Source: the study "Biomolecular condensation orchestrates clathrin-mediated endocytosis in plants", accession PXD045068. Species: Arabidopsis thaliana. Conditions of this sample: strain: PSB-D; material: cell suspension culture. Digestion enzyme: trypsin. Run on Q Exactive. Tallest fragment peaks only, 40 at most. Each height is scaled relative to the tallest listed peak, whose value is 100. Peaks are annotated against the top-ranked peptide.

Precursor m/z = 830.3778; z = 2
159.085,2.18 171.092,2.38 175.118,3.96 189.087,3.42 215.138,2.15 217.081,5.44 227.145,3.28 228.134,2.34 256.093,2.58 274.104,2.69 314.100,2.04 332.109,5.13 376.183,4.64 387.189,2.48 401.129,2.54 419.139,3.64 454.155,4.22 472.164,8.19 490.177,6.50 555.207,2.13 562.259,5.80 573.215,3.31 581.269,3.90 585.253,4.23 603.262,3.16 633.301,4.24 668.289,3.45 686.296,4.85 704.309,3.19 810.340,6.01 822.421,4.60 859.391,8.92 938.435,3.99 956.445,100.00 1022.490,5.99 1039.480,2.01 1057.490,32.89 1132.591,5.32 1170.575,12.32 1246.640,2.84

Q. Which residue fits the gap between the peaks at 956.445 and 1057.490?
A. Spacing 101.045 -> threonine (T), residue mass 101.048.

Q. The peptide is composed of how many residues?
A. 16 residues in total.

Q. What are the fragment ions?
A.
376.183: y4
562.259: y5
633.301: y6
859.391: y8
956.445: y9
1057.490: y10
1170.575: y11
217.081: b2
332.109: b3
419.139: b4
490.177: b5
603.262: b6
704.309: b7
938.435: y9-H2O
1039.480: y10-H2O
314.100: b3-H2O
401.129: b4-H2O
472.164: b5-H2O
585.253: b6-H2O
686.296: b7-H2O
189.087: a2
215.138: int. LT
256.093: int. DSA-H2O
274.104: int. DSA
387.189: int. DSAL
581.269: int. PPEAW

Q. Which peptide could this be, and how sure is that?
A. SEDSALTPPEAWGGDK (secure)

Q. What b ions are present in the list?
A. b2, b3, b4, b5, b6 and b7.

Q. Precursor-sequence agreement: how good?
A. From the calculated m/z, 830.3785, an error of -0.8 ppm follows.

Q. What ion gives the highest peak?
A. m/z: 956.445 | Ion: y9 | Description: the last 9 residues (PPEAWGGDK), charge 1+

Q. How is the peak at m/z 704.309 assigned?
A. The ion at m/z 704.309 is b7, corresponding to the first 7 residues (SEDSALT), charge 1+.